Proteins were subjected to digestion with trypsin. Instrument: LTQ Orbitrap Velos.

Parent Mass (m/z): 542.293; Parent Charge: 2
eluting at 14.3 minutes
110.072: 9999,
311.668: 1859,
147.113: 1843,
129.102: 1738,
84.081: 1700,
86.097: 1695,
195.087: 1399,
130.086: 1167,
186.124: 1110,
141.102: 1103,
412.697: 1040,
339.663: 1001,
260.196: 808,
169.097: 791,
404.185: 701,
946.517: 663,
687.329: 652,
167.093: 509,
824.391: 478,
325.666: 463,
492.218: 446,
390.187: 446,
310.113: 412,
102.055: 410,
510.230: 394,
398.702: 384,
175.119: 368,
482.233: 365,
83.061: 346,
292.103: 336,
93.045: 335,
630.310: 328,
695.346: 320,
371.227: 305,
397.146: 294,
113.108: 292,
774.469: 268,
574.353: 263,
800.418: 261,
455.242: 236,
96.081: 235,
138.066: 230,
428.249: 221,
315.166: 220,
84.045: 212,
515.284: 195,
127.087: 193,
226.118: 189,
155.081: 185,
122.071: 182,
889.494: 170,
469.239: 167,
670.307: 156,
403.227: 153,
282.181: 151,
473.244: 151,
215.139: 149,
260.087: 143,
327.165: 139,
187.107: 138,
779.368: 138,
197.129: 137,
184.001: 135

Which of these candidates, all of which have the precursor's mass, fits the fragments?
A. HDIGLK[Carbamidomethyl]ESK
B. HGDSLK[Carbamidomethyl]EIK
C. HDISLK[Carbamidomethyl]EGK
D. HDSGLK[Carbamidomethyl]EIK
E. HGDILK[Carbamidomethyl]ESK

B, i.e. HGDSLK[Carbamidomethyl]EIK.

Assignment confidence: highly likely
Ions assigned: {"y1+": 147.113, "y2+": 260.196, "y4+": 574.353, "y6+": 774.469, "y7+": 889.494, "y8+": 946.517, "b2+": 195.087, "b3+": 310.113, "b4+": 397.146, "b5+": 510.230, "b6+": 695.346, "b7+": 824.391, "b7++": 412.697, "b8++": 469.239, "y1-H2O+": 129.102, "y1-NH3+": 130.086, "y3-H2O+": 371.227, "b3-H2O+": 292.103, "b5-H2O+": 492.218, "b6-NH3++": 339.663, "b7-NH3++": 404.185, "a2+": 167.093, "a5+": 482.233, "int. GDS": 260.087, "int. K[Carbamidomethyl]E": 315.166, "int. LK[Carbamidomethyl]E": 428.249, "int. SLK[Carbamidomethyl]E": 515.284, "immonium E-H2O": 84.045, "immonium K-NH3": 84.081, "immonium L/I": 86.097, "immonium E": 102.055, "immonium H": 110.072}